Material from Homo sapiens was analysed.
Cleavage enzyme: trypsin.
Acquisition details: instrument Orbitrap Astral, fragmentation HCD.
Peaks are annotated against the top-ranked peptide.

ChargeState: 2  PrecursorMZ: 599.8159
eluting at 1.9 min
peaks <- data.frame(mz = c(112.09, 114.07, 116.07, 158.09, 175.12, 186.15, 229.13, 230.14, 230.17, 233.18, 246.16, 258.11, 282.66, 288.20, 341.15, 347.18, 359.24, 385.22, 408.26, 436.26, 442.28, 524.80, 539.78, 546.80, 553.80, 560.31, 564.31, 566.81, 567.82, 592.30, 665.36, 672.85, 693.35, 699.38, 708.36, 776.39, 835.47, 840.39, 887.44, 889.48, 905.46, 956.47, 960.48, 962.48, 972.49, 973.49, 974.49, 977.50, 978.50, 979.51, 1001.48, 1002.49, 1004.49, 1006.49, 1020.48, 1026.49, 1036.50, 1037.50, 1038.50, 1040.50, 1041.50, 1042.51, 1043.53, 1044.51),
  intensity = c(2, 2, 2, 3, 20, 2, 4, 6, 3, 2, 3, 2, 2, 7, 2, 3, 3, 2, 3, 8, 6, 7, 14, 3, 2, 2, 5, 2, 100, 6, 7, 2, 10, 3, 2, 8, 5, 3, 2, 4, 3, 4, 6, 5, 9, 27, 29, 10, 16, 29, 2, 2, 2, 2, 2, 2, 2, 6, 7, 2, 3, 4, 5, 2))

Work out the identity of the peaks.
y1 +R 175.12; y2 +A 246.16; y3 +I 359.24; b1 +(tmtpro)-M 436.26; b2 +Q 564.31; b3 +E 693.35; b4 +M(ox) 840.39; y1-NH3 158.09; y2-NH3 229.13; y4-CH4SO 442.28; y6-CH4SO 699.38; b4-CH4SO 776.39; b5-CH4SO 889.48; b6-H2O 1006.49; a1 408.26; a3 665.36; p-CH4SO^2 567.82; imm R-NH3 112.09

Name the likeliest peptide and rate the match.
1. (tmtpro)-MQEM(ox)IAR - 99%

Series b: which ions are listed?
b1, b2, b3 and b4.

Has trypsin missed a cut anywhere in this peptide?
None present.

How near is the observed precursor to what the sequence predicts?
m/z (calc) = 599.8158; error = +0.2 ppm.